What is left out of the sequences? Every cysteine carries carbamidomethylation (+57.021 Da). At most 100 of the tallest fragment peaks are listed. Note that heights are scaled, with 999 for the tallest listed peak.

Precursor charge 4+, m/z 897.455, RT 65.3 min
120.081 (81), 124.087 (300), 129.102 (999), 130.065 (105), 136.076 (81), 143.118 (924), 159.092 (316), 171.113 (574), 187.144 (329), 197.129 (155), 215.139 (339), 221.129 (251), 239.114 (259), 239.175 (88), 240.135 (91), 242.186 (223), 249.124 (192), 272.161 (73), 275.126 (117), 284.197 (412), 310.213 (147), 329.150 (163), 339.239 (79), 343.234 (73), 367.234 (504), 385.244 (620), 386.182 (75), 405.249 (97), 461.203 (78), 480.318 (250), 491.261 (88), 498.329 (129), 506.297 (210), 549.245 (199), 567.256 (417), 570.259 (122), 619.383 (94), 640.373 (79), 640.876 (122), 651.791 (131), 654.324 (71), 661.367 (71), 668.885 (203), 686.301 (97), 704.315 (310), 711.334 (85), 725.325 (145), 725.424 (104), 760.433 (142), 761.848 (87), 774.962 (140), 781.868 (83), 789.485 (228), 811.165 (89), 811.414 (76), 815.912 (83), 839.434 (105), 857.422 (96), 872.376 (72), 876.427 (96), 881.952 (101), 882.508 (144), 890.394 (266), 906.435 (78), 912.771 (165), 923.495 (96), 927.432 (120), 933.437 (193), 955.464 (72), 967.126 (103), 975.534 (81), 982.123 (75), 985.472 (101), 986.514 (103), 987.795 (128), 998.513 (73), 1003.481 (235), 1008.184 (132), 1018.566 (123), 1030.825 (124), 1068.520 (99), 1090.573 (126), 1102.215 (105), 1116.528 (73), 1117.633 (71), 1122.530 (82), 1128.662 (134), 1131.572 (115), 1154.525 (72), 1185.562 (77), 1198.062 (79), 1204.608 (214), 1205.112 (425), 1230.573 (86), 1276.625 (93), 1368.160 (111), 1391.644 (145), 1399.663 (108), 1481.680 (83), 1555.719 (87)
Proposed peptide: GILTLKYPIEHGIITNWDDM(ox)EKIWHHTFY
Posterior probability: 99%
Modifications: oxidation on M20 | Elemental formula: C169H244N40O45S | Calculated mass: 3585.7755 Da | Cleavages seen: 17 of 28
Marked peaks: {"F immonium": 120.081, "Y immonium": 136.076, "a2": 143.118, "W immonium": 159.092, "b2": 171.113, "internal-LT-CO": 187.144, "internal-LT-H2O": 197.129, "internal-LT": 215.139, "internal-TF-CO": 221.129, "internal-HT": 239.114, "internal-LK": 242.186, "internal-TF": 249.124, "y4-H2O^2": 275.126, "b3": 284.197, "y2": 329.150, "internal-TLK": 343.234, "b4-H2O": 367.234, "b4": 385.244, "internal-HTF": 386.182, "internal-LKY": 405.249, "internal-WHH": 461.203, "b5-H2O": 480.318, "b5": 498.329, "internal-TLKY": 506.297, "y4-H2O": 549.245, "y4": 567.256, "y5-H2O": 686.301, "y5": 704.315, "y11^2": 761.848, "b14^2": 774.962, "b7": 789.485, "y6-H2O": 872.376, "b16^2": 882.508, "y6": 890.394, "y22^3": 933.437, "y7-H2O": 985.472, "y23^3": 987.795, "y7": 1003.481, "b19^2": 1090.573, "b10": 1128.662, "y8": 1131.572, "y22^2": 1399.663}

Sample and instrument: In terms of species, the sample is from Homo sapiens. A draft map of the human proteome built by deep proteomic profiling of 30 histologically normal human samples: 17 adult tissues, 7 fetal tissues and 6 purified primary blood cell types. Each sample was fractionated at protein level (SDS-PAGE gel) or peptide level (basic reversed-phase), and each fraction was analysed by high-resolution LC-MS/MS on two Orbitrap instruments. Conditions of this sample: clinical group: histologically normal; time: adult; material: natural killer cells; extract: basic reversed-phase peptide fractionation; method: basic reversed-phase fractionation, LTQ Orbitrap Elite; fraction: 04. Fragmentation by HCD.